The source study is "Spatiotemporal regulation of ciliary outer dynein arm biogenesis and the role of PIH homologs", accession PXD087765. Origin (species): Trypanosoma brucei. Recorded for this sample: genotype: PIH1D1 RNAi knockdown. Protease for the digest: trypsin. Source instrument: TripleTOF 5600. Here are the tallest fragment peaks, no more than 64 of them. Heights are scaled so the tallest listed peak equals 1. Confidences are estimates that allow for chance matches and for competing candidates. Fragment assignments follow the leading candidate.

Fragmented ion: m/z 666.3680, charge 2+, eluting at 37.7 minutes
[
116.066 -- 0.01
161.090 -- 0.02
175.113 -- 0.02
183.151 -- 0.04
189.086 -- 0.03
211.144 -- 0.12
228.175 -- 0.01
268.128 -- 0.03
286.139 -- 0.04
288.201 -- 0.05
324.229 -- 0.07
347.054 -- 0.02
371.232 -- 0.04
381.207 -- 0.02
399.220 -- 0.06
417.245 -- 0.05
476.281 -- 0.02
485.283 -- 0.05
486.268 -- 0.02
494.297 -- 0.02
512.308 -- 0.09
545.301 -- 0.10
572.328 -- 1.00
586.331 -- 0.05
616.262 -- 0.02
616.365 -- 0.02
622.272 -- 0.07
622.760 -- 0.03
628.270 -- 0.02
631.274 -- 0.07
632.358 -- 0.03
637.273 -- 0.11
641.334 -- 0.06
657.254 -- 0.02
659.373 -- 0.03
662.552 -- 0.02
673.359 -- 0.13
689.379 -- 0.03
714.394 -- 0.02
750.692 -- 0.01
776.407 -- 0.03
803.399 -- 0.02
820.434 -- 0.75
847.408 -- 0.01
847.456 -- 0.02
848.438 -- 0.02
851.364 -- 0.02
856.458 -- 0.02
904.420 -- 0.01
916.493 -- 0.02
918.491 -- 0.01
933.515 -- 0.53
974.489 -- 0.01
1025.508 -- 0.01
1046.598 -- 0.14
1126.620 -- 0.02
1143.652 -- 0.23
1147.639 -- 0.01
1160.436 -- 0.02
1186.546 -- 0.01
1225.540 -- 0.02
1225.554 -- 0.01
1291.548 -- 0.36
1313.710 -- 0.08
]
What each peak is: 288.201 y2 +IR | 417.245 y3 +E | 545.301 y4 +Q | 673.359 y5 +Q | 820.434 y6 +F | 933.515 y7 +I | 1046.598 y8 +L | 1143.652 y9 +P | 572.328 y9++ | 189.086 b2 +ST | 286.139 b3 +P | 399.220 b4 +L | 512.308 b5 +I | 659.373 b6 +F | 803.399 y6-NH3 | 916.493 y7-NH3 | 1126.620 y9-NH3 | 268.128 b3-H2O | 381.207 b4-H2O | 494.297 b5-H2O | 161.090 a2 | 371.232 a4 | 183.151 internal PL-CO | 211.144 internal PL | 324.229 internal PLI
Leading candidate: STPLIFQQEIR
Match confidence: 99%
Backbone bonds with an ion: 8 of 10